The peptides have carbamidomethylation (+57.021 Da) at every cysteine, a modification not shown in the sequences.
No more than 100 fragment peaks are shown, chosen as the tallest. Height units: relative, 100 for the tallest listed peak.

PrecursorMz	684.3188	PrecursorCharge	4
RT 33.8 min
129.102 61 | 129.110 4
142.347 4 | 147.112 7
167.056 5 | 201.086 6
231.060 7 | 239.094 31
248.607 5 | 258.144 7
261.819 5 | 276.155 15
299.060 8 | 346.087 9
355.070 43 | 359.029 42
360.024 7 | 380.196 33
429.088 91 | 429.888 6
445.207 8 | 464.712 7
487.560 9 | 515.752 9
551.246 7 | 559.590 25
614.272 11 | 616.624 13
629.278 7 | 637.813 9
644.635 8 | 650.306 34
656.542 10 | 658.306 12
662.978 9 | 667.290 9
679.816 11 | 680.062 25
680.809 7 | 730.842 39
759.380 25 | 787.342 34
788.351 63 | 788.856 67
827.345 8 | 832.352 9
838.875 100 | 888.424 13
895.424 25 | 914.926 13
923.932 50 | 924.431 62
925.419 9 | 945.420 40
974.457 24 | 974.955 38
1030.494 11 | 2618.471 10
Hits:
* LKDDDAETGLTDGEEKEEPKEEEK [90%]
Matched intensity: 66%; Cleavages seen: 11 of 23; Precursor neutral mass: 2733.246 Da
Assigned peaks:
129.102  y1-H2O
147.112  y1
201.086  AE internal
231.060  DD internal
258.144  y2-H2O
276.155  y2
346.087  DDD internal
380.196  y6++
487.560  y12+++
559.590  y14+++
629.278  b12-NH3++
637.813  y10++
658.306  b6
679.816  prec-H2O++++
680.062  prec-NH3++++
730.842  y12++
759.380  y6
787.342  b7
788.351  y13++
788.856  y13++ isotope
838.875  y14++
888.424  y7
895.424  y15++
914.926  b17-H2O++
923.932  b17++
924.431  b17++ isotope
945.420  b9
974.457  y17++
974.955  y17++ isotope

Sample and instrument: The origin of the sample is Homo sapiens. Method used for fragmentation: HCD.